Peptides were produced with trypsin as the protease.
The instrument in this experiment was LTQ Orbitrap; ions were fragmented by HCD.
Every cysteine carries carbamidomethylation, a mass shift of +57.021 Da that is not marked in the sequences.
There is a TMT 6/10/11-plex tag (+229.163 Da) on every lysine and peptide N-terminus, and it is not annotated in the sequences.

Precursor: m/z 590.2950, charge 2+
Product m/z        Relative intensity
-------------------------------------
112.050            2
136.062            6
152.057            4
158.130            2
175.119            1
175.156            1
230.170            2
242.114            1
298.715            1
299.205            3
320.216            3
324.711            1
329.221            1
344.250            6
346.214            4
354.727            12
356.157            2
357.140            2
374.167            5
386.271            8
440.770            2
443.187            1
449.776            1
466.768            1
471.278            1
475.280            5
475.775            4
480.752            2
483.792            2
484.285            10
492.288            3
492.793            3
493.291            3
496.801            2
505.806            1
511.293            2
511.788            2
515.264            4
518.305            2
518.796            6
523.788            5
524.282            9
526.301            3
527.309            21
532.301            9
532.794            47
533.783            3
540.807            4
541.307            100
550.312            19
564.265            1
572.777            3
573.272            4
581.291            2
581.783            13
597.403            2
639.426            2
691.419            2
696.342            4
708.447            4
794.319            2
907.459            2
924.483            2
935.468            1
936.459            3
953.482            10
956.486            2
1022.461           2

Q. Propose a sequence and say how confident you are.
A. RPRS(+79.97)PGSN
Conf.: confident

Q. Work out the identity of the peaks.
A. y4 (374.167) | y7 (794.319) | b1 (386.271) | b3 (639.426) | b6++ (480.752) | y4-H2O (356.157) | y4-NH3 (357.140) | y5-H3PO4 (443.187) | y7-H3PO4 (696.342) | b4-H3PO4 (708.447) | b4-H3PO4++ (354.727) | b7-H3PO4++ (475.280) | b7-H2O++ (515.264) | precursor-H3PO4++ (541.307) | precursor-H2O++ (581.291) | precursor-NH3++ (581.783) | int. PGS (242.114) | whole tag (230.170)

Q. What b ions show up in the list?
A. b1, b3 and b6.